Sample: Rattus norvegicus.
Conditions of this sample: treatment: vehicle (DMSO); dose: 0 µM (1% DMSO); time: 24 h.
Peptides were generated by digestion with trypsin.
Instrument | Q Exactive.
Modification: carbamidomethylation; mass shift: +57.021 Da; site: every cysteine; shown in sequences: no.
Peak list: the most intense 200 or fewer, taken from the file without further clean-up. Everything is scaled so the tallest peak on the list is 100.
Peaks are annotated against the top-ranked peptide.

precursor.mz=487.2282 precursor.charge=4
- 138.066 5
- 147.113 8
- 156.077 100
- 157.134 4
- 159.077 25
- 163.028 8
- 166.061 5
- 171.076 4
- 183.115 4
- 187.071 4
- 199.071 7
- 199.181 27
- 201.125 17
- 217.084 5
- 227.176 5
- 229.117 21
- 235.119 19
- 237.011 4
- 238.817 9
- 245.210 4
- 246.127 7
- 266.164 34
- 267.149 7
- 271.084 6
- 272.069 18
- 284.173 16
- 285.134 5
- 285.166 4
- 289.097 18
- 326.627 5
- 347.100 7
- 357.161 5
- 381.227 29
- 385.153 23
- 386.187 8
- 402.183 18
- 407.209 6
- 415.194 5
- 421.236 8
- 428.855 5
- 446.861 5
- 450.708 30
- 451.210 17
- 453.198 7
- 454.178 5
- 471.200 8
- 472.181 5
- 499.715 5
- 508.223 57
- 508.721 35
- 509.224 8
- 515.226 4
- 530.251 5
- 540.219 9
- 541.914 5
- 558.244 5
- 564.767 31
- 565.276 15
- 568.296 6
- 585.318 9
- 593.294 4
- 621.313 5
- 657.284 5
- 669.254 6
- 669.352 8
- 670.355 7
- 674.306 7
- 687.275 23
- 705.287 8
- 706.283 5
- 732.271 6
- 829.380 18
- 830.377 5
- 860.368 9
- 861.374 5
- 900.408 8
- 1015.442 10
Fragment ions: 156.08 = y1 +H, 284.17 = y2 +K, 421.24 = y3 +H, 568.30 = y4 +F, 669.35 = y5 +T, 829.38 = y6 +C, 415.19 = y6++, 900.41 = y7 +A, 450.71 = y7++, 1015.44 = y8 +D, 508.22 = y8++, 564.77 = y9++ +L, 621.31 = y10++ +L, 289.10 = b2 +QC, 402.18 = b3 +L, 705.29 = b6 +SSE, 138.07 = y1-H2O, 266.16 = y2-H2O, 267.15 = y2-NH3, 499.72 = y8-NH3++, 271.08 = b2-H2O, 272.07 = b2-NH3, 385.15 = b3-NH3, 471.20 = b4-H2O, 472.18 = b4-NH3, 558.24 = b5-H2O, 687.28 = b6-H2O, 159.08 = internal-DA-CO, 183.12 = internal-LS-H2O, 187.07 = internal-DA, 199.07 = internal-SE-H2O, 199.18 = internal-LL-CO, 201.13 = internal-LS, 217.08 = internal-SE, 227.18 = internal-LL, 229.12 = internal-LD, 285.13 = internal-FH, 347.10 = internal-DAC, 451.21 = y7++ isotope, 508.72 = y8++ isotope, 509.22 = y8++ 2nd isotope, 670.36 = y5 isotope, 830.38 = y6 isotope
Suggested sequence: QCLSSELLDACTFHKH
Reliability: 99%
Modified residues: only the fixed ones | Chemical formula: C82H128N24O27S2 | Error: +0.8 ppm | Intensity explained: 73% | Cleavages seen: 12 of 15 | Protein match: Inhibitor of carbonic anhydrase (Inhca, A0ABK0LXQ3) | Species: Rattus norvegicus | Precursor neutral mass: 1944.884 Da